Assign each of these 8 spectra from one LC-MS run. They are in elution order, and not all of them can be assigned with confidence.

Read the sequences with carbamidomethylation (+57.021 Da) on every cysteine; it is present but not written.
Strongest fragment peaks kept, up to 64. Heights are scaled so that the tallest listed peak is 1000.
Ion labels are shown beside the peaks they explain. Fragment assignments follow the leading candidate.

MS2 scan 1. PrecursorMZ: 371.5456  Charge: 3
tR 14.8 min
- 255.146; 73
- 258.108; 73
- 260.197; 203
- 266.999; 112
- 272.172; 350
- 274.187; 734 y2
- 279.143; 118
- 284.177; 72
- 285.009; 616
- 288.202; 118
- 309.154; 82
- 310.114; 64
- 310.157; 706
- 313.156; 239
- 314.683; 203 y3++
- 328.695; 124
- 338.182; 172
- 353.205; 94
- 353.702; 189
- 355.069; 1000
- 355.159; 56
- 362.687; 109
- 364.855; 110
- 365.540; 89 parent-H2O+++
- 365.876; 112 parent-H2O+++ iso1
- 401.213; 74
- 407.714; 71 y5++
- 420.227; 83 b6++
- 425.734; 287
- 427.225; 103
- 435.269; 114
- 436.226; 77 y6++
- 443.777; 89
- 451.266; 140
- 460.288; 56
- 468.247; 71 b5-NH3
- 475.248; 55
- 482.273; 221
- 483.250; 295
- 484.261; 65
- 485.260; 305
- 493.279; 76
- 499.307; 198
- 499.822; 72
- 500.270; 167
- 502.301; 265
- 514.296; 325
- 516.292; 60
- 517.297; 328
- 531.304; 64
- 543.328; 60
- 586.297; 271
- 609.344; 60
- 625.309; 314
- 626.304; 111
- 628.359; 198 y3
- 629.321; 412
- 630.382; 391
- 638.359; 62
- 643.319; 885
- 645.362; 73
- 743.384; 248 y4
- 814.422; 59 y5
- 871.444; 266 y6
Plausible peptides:
#1 KLGADK[Biotin]VR (90%)
Mods: biotinylation on K6
Molecular formula: C48H85N15O13S
Intensity explained: 17%
Bonds covered: 5 of 7
Residues the ladder does not order: K1-L2, V7-R8

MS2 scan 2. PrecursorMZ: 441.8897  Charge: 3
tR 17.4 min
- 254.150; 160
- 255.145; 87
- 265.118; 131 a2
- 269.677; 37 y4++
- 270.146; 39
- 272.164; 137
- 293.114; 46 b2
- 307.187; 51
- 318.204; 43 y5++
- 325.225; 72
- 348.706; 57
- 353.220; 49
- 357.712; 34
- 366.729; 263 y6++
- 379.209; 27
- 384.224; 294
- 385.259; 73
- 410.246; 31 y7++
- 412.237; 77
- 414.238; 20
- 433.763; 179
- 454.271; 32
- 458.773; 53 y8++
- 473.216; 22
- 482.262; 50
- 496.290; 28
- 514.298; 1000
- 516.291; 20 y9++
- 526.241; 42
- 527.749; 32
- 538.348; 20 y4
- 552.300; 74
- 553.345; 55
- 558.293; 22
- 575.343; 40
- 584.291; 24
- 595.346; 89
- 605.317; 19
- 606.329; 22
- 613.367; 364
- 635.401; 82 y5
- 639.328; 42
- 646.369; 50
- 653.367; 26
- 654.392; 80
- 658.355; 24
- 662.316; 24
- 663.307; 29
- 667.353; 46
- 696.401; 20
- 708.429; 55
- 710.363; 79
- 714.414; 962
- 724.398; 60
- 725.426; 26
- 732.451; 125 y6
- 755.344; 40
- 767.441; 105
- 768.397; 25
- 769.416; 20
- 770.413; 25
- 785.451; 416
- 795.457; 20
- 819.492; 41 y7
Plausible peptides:
#1 YEDPSPPHLLR (35%)
#2 YEDPSPPHLIR (35%)

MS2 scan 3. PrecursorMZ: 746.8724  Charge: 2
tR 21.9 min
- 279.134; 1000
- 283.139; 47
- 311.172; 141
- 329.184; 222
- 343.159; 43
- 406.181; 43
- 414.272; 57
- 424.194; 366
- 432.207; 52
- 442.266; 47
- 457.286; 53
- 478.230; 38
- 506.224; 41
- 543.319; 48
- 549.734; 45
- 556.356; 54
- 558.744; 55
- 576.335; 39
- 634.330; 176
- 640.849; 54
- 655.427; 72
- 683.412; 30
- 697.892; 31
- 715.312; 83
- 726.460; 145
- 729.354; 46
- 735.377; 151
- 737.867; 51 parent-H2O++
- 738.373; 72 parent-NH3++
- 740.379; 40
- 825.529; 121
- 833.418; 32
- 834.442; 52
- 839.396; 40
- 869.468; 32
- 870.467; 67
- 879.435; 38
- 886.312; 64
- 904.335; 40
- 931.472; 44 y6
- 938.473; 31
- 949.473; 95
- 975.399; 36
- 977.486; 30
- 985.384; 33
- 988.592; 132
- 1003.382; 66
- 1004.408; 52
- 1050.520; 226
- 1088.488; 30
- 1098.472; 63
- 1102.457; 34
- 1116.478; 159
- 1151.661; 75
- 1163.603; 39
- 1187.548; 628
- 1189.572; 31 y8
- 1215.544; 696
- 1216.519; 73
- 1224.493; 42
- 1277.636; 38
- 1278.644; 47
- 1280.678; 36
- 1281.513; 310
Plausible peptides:
#1 FREELMAK[Biotin]SR (30%)

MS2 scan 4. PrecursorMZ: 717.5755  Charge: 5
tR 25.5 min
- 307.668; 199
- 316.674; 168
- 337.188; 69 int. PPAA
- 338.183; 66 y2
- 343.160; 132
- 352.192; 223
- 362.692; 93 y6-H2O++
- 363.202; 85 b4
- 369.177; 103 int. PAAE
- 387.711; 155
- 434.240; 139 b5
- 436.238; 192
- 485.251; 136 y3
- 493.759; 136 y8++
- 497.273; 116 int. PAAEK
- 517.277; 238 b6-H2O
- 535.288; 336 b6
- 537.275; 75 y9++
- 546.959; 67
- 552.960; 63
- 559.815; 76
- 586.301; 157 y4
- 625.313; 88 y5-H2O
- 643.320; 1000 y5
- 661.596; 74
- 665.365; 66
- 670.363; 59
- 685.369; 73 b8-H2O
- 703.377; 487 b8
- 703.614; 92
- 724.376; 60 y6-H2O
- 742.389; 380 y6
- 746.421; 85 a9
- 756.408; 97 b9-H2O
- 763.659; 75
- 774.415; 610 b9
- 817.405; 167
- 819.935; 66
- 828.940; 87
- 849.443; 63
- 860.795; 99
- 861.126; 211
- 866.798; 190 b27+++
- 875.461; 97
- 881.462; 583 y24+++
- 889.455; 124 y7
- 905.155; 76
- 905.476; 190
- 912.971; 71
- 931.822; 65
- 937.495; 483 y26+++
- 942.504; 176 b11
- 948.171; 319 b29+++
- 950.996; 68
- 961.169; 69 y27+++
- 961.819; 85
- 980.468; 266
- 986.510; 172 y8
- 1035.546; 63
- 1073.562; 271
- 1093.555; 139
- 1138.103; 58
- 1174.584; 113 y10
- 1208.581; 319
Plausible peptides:
#1 PPPAATPAAPAPAAEKPVEKPGHQVTSPFVGTFYR (90%)
Mods: none
Molecular formula: C166H251N43O46
Intensity explained: 63%
Bonds covered: 15 of 34
Residues the ladder does not order: P1-A4, P7-A8, P10-A11, P12-V25, Y34-R35

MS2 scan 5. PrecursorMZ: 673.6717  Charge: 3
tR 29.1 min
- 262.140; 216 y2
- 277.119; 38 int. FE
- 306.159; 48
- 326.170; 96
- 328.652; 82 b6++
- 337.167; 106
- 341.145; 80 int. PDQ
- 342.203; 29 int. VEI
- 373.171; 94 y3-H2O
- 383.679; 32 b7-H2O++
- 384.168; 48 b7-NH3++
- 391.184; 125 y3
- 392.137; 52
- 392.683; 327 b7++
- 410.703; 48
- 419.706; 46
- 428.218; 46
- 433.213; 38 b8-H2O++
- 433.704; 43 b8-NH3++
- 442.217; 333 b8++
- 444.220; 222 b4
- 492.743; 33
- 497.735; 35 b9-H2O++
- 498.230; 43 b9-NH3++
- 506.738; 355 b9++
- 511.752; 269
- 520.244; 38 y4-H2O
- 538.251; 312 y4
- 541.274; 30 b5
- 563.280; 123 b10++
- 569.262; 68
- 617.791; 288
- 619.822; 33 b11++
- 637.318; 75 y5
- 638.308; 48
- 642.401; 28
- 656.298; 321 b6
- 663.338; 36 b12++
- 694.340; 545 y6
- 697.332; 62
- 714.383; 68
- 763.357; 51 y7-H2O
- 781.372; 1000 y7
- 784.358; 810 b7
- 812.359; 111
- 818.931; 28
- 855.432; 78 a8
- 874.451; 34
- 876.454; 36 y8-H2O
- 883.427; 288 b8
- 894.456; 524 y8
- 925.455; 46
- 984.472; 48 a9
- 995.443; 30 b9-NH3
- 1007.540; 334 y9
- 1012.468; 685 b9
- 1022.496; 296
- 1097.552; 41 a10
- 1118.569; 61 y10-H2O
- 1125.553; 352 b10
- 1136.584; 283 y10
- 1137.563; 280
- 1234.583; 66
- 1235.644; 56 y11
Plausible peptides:
#1 ARSEPDQVEILSGVFEDK (50%)
#2 ARSEPDQVELLSGVFEDK (50%)

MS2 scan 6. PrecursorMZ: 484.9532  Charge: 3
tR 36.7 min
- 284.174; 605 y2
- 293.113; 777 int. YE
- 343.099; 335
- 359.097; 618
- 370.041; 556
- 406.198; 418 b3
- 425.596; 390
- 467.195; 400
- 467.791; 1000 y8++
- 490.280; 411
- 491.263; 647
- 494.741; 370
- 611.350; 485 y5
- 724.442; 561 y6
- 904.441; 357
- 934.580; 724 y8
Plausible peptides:
#1 LYELPLLDLVHK (90%)
Mods: none
Molecular formula: C70H113N15O18
Intensity explained: 53%
Bonds covered: 5 of 11
Residues the ladder does not order: L1-E3, P5-L6, D8-V10, H11-K12

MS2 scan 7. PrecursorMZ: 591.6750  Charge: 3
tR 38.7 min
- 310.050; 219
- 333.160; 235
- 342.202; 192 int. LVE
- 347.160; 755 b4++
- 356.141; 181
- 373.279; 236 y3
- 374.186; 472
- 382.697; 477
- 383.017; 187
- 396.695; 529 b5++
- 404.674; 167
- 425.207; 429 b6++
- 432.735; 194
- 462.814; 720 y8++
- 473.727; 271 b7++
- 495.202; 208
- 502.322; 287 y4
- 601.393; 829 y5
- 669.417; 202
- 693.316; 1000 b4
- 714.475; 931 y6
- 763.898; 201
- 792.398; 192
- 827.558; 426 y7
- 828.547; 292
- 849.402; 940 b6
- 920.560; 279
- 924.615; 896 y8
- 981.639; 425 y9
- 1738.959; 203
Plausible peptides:
#1 HSK[Biotin]NVGPLLVELLK (85%)
Mods: biotinylation on K3
Molecular formula: C81H137N21O21S
Intensity explained: 70%
Bonds covered: 8 of 13
Residues the ladder does not order: H1-N4, L12-K14

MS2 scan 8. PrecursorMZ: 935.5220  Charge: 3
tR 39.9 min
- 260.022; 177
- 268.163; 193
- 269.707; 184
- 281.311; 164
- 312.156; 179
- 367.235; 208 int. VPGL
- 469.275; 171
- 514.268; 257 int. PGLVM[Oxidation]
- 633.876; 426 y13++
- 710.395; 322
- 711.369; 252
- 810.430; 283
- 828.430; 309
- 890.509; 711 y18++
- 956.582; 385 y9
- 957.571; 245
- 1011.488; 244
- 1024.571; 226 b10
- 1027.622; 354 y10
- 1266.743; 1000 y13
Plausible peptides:
#1 VTLNAESLPVPGLVM[Oxidation]PAAATSPLQLLGK at M+1 (35%)
#2 VTLNAESLPVP[Oxidation]GLVMPAAATSPLQLLGK at M+1 (20%)

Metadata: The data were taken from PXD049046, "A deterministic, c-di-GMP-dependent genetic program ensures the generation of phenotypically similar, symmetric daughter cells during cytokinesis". This one is from Myxococcus xanthus. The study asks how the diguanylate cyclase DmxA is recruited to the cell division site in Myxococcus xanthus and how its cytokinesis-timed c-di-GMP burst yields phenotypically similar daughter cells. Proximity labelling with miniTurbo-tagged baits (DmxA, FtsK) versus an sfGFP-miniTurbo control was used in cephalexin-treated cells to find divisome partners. The sample: material: cells; treatment: biotin 100 µM and cephalexin 35 µg/ml; time: 4 h; medium: 1% CTT liquid medium; extract: streptavidin enrichment of biotinylated proteins, on-bead tryptic digest. The peptides come from proteins digested with trypsin. Fragment spectra were generated by HCD and measured on Orbitrap Exploris 480.